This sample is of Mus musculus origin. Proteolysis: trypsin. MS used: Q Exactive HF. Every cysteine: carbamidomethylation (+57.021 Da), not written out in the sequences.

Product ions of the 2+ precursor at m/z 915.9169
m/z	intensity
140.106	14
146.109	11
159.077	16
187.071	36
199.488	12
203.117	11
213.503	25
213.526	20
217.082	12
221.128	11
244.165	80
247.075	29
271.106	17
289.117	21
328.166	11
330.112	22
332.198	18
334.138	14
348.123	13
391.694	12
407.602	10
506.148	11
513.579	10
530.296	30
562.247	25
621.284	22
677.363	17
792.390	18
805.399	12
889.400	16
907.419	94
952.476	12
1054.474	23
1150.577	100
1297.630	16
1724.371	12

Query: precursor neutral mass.
1829.819 Da; that is (m/z − 1.00728) times 2.

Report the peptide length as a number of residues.
Residue count: 15.

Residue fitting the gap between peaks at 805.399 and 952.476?
Between the peaks lies a gap of 147.077, matching phenylalanine (F), for which the residue mass is 147.068.

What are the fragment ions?
y2 at 244.165 | y5 at 621.284 | y6 at 805.399 | y7 at 952.476 | y9 at 1150.577 | y10 at 1297.630 | b2 at 187.071 | a2 at 159.077 | DT internal at 217.082 | MD internal at 247.075 | MDT-H2O internal at 330.112 | FK[+56.0262] internal at 332.198 | MDT internal at 348.123 | PTFK[+56.0262] internal at 530.296 | K[+56.0262]FDD internal at 562.247 | PTFK[+56.0262]F internal at 677.363 | PTFK[+56.0262]FD internal at 792.390

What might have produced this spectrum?
1. GEMDTFPTFK[+56.0262]FDDPK, 0.90